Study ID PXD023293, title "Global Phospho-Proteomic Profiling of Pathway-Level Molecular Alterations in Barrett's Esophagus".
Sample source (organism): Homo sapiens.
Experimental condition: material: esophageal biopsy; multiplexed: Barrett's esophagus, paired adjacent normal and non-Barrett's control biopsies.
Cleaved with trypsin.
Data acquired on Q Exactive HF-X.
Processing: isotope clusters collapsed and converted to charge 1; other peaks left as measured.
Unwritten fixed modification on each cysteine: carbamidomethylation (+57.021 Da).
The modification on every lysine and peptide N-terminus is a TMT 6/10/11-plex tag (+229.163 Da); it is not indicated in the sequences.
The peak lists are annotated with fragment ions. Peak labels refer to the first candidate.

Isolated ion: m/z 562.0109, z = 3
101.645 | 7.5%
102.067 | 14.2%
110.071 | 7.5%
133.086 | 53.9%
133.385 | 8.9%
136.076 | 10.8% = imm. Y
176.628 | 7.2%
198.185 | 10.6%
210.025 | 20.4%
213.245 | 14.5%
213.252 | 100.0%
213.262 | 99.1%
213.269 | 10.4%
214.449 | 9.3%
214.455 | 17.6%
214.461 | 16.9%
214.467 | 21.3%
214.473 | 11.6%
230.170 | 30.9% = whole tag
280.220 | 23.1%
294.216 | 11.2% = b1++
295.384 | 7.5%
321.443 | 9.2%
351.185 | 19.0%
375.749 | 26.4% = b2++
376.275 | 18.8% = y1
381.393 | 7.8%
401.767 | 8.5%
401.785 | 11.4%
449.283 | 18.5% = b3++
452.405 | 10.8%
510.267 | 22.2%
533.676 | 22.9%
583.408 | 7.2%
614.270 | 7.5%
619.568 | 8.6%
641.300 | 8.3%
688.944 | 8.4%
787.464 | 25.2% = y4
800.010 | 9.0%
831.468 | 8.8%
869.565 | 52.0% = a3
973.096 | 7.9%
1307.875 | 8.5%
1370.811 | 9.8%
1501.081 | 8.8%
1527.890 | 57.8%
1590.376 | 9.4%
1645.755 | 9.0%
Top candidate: KYFPQWK - high, 90%
Mods: only the fixed ones; Elemental formula: C75[13C]12H129N14[15N]3O16; Calculated mass: 1683.0117 Da; Mass error: -0.5 ppm; Intensity explained: 21%